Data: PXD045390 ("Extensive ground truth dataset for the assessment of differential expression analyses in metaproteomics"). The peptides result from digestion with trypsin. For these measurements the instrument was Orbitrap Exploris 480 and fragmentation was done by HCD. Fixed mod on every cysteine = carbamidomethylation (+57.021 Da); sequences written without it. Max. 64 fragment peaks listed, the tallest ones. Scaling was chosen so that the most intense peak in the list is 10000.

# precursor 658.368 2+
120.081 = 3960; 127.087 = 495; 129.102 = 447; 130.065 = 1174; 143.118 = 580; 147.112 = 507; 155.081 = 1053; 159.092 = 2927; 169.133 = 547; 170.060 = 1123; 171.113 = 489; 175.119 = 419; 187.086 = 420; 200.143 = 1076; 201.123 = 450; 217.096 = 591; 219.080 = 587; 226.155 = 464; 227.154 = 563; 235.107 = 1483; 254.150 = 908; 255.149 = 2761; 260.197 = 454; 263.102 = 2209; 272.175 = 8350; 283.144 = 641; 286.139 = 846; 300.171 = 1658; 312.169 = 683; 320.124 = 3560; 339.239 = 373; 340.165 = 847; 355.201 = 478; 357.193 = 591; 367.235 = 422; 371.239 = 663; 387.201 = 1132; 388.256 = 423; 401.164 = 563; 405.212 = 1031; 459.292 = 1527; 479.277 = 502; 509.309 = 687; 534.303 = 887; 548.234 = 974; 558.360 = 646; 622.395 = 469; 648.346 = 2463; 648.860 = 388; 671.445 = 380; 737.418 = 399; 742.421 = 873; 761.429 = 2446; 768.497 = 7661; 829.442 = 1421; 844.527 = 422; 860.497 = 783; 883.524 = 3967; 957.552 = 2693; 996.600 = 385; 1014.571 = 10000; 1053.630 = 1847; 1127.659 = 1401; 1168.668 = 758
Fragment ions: 147.112 (y1), 260.197 (y2), 388.256 (y3), 459.292 (y4), 558.360 (y5), 671.445 (y6), 768.497 (y7), 883.524 (y8), 996.600 (y9), 1053.630 (y10), 263.102 (b2), 320.124 (b3), 548.234 (b5), 129.102 (y1-H2O), 235.107 (a2), 286.139 (int(DGL)), 401.164 (int(DGLD)), 509.309 (int(PLVAQ)), 622.395 (int(PLVAQI)), 120.081 (imm. F)
Ranked matches:
1. FDGLDPLVAQIK (prob. 0.99)
Molecular formula: C61H98N14O18; Calculated mass: 1314.7184 Da; Cleavages seen: 10 of 11; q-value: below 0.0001; Residues the ladder does not order: F1-D2